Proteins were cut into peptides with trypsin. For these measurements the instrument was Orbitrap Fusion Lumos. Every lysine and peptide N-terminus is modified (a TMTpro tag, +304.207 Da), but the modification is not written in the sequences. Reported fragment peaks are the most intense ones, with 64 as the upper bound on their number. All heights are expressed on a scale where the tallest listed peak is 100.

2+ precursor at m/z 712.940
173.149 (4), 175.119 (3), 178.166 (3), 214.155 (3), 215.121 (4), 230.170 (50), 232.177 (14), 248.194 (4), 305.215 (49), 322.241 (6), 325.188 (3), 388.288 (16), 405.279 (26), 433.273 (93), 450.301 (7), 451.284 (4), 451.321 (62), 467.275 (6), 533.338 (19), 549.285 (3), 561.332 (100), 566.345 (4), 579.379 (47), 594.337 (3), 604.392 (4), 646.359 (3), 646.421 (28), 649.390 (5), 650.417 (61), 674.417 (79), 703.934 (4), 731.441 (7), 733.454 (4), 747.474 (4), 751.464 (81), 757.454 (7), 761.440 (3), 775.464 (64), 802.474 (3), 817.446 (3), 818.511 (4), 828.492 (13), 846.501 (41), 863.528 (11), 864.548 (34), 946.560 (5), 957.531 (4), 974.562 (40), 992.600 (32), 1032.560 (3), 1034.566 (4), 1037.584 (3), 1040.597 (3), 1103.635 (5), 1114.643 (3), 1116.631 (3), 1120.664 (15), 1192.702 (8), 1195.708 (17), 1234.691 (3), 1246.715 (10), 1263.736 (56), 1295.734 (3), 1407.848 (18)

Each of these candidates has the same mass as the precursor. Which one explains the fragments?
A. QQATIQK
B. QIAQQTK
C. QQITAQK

Option C. Matched b and y ions by option: 8 for A, 4 for B and 12 for C.

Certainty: very high, 99%
Peak assignments: y1 at 451.321; y2 at 579.379; y3 at 650.417; y4 at 751.464; y5 at 864.548; y6 at 992.600; b1 at 433.273; b2 at 561.332; b3 at 674.417; b4 at 775.464; b5 at 846.501; b6 at 974.562; y4-H2O at 733.454; b4-H2O at 757.454; b5-H2O at 828.492; b6-NH3 at 957.531; a1 at 405.279; a2 at 533.338; a3 at 646.421; a4 at 747.474; a5 at 818.511; a6 at 946.560; prec-H2O^2 at 703.934; cleaved tag at 305.215